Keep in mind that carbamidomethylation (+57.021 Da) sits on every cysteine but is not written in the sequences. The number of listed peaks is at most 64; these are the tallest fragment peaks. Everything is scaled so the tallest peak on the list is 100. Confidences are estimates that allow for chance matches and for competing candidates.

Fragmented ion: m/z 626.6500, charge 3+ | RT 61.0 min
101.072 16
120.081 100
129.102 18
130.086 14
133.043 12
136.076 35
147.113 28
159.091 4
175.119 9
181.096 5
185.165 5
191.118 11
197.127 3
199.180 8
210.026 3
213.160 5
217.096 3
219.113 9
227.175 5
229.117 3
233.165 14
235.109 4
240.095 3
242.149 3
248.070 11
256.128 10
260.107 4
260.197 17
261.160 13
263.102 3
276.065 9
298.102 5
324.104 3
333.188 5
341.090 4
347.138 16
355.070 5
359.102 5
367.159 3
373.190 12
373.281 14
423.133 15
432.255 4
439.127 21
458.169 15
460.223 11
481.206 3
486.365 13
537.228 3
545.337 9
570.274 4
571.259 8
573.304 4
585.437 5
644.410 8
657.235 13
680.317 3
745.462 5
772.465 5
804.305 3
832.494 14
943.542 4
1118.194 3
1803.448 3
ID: FAYCDFIQSCVLLLK as its M+1 isotope [fairly high]
Modified residues: only the fixed ones
Formula: C87H133N19O23S2
Bond coverage: 10 of 14
Source protein: EF-hand calcium-binding domain-containing protein 6 (EFCAB6, Q5THR3)
Stretches of unproven order: F1-A2, Y3-D5, I7-Q8
Peaks accounted for:
101.072 16 imm Q
120.081 100 imm F
129.102 18 y1-H2O
130.086 14 y1-NH3
133.043 12 imm C(cam)
136.076 35 imm Y
147.113 28 y1
159.091 4 ?
175.119 9 ?
181.096 5 ?
185.165 5 int VL-CO
191.118 11 a2
197.127 3 ?
199.180 8 int LL-CO
210.026 3 ?
213.160 5 int VL
217.096 3 ?
219.113 9 b2
227.175 5 int LL
229.117 3 ?
233.165 14 int FI-CO
235.109 4 int AY
240.095 3 ?
242.149 3 int IQ
248.070 11 int SC
256.128 10 ?
260.107 4 int CV
260.197 17 y2
261.160 13 int FI
263.102 3 int DF
276.065 9 int CD
298.102 5 ?
324.104 3 int YC
333.188 5 ?
341.090 4 ?
347.138 16 int SCV
355.070 5 ?
359.102 5 ?
367.159 3 ?
373.190 12 int CVL
373.281 14 y3
423.133 15 int CDF
432.255 4 ?
439.127 21 int YCD
458.169 15 ?
460.223 11 int SCVL
481.206 3 ?
486.365 13 y4
537.228 3 ?
545.337 9 ?
570.274 4 ?
571.259 8 ?
573.304 4 ?
585.437 5 y5
644.410 8 ?
657.235 13 b5
680.317 3 ?
745.462 5 y6
772.465 5 ?
804.305 3 b6
832.494 14 y7
943.542 4 ?
1118.194 3 ?
1803.448 3 ?

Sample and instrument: Sample origin: Homo sapiens. The digestion used trypsin. MS/MS fragmentation: HCD.